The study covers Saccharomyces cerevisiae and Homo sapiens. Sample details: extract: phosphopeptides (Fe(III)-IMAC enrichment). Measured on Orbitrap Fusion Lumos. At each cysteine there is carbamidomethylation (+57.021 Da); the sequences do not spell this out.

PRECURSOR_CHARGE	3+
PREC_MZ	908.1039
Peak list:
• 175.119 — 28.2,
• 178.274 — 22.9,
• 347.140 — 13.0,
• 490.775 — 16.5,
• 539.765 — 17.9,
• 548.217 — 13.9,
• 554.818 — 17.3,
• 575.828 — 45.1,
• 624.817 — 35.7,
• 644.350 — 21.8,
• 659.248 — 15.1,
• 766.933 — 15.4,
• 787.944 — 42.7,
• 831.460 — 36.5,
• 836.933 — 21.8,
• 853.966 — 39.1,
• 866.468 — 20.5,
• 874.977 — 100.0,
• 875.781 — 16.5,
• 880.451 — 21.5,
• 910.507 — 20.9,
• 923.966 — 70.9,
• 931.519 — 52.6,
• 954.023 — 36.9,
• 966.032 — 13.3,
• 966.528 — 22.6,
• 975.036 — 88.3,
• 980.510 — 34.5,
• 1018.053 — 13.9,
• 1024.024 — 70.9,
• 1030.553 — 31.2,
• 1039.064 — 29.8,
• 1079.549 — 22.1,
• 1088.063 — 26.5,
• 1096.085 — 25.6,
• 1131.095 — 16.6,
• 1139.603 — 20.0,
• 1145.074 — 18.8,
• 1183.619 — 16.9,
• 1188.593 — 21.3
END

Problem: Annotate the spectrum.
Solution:
- 175.119: y(1)+ +R
- 644.350: y(5)+
- 539.765: y(8)++ +PRT[+79.9663]
- 624.817: y(10)++ +AV
- 836.933: y(14)++
- 880.451: y(15)++ +S
- 923.966: y(16)++ +S
- 980.510: y(17)++ +I
- 1024.024: y(18)++ +S
- 1088.063: y(19)++ +Q
- 1145.074: y(20)++ +N
- 1188.593: y(21)++ +S
- 347.140: b(4)+
- 548.217: b(6)+ +SN
- 490.775: y(8)-H3PO4++
- 575.828: y(10)-H3PO4++
- 787.944: y(14)-H3PO4++
- 831.460: y(15)-H3PO4++
- 874.977: y(16)-H3PO4++
- 931.519: y(17)-H3PO4++
- 975.036: y(18)-H3PO4++
- 1039.064: y(19)-H3PO4++
- 1079.549: y(19)-NH3++
- 1096.085: y(20)-H3PO4++
- 1139.603: y(21)-H3PO4++
- 659.248: b(7)-NH3+

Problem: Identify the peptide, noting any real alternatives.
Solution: AGMSSNQSISSPVLDAVPRT[+79.9663]PSRER
Confidence: 90%
Lower-ranked matches: AGMSSNQSISSPVLDAVPRTPS[+79.9663]RER - 10%
Too few site-determining ions to place the modification firmly.

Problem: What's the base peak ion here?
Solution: Peak at m/z 874.977, assigned y(16)-H3PO4++: the last 16 residues (SSPVLDAVPRTPSRER), charge 2+ after loss of phosphoric acid.

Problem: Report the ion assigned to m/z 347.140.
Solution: m/z 347.140 = b(4)+; the first 4 residues (AGMS), charge 1+.

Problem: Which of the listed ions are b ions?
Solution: b4 and b6.

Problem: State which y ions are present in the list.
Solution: y1, y5, y8, y10, y14, y15, y16, y17, y18, y19, y20 and y21.